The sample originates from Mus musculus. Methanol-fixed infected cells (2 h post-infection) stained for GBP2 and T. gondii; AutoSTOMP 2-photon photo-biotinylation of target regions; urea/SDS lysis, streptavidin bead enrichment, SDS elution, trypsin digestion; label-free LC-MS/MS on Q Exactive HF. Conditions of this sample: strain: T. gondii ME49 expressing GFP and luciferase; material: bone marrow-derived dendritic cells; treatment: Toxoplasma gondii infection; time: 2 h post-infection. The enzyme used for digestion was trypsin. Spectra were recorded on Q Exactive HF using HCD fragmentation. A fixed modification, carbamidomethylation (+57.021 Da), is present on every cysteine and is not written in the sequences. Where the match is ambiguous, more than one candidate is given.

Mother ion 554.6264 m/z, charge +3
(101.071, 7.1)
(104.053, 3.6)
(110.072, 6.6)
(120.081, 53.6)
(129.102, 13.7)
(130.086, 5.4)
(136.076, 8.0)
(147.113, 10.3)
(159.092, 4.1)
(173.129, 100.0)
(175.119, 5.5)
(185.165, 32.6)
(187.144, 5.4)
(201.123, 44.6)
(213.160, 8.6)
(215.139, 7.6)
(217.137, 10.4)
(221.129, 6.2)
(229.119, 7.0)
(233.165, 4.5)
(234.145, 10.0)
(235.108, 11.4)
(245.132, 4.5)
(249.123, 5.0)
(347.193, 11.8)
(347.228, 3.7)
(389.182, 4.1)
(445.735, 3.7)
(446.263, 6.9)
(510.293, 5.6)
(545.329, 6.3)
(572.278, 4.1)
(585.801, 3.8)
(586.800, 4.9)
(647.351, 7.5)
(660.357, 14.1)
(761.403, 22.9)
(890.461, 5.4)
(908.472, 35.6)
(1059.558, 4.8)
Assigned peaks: 147.113 is y1 +K | 234.145 is y2 +S | 347.228 is y3 +L | 510.293 is y4 +Y | 647.351 is y5 +H | 1059.558 is y9 | 213.160 is b2 +VL | 129.102 is y1-H2O | 130.086 is y1-NH3 | 585.801 is y10-NH3(2+) | 185.165 is a2 | 101.071 is immonium Q | 110.072 is immonium H | 120.081 is immonium F | 136.076 is immonium Y
Peptide matches:
  VLDFQNNAIHYLSK [0.99]
Precursor error: +0.0 ppm | Backbone bonds with an ion: 7 of 13 | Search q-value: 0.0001 | From protein: CD180 antigen (Cd180, Q62192) | Protein positions: 177-190 | Measured neutral mass: 1660.857 Da | Order not fixed by the main ion series: V1-L2, D3-Q5, N6-I9
Probable second peptide in the scan: SLFTDVVAEK (2+), giving 201.123 is b2 | 347.193 is y3 | 446.263 is y4 | 545.329 is y5 | 660.357 is y6 | 761.403 is y7 | 908.472 is y8